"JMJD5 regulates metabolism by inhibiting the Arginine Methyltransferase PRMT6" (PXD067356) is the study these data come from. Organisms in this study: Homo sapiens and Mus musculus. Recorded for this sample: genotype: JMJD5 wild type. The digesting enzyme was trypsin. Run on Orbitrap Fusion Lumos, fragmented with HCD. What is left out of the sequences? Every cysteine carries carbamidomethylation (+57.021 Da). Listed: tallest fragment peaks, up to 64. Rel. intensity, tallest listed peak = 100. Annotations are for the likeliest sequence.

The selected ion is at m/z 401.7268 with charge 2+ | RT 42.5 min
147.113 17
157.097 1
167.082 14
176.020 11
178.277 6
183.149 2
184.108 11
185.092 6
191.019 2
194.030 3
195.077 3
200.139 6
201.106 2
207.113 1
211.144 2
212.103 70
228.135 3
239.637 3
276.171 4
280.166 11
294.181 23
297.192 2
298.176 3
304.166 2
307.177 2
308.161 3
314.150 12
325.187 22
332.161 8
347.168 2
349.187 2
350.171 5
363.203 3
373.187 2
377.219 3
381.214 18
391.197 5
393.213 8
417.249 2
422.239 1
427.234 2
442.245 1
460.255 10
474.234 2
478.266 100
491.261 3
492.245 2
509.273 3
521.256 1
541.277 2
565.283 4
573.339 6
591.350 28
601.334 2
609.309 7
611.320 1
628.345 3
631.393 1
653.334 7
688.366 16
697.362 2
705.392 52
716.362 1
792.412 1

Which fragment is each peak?
147.11 is y1 +K, 294.18 is y2 +F, 381.21 is y3 +S, 478.27 is y4 +P, 239.64 is y4^2, 591.35 is y5 +L, 705.39 is y6 +N, 212.10 is b2 +PN, 325.19 is b3 +L, 422.24 is b4 +P, 509.27 is b5 +S, 276.17 is y2-18, 363.20 is y3-18, 460.26 is y4-18, 573.34 is y5-18, 688.37 is y6-17, 195.08 is b2-17, 307.18 is b3-18, 308.16 is b3-17, 491.26 is b5-18, 492.25 is b5-17, 184.11 is a2, 297.19 is a3, 393.21 is prec-17^2, 157.10 is int(PS-28), 167.08 is int(PS-18), 183.15 is int(LP-28), 185.09 is int(PS), 200.14 is int(NL-28), 211.14 is int(LP), 228.14 is int(NL), 280.17 is int(LPS-18), 298.18 is int(LPS), 314.15 is int(PSF-18), 332.16 is int(PSF)

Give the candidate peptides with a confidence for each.
PNLPSFK
Conf.: near certain, 99%
Close rivals: -

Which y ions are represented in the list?
y1, y2, y3, y4, y5 and y6.

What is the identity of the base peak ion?
The ion y4 gives the peak at m/z 478.266; it corresponds to the last 4 residues (PSFK), charge 1+.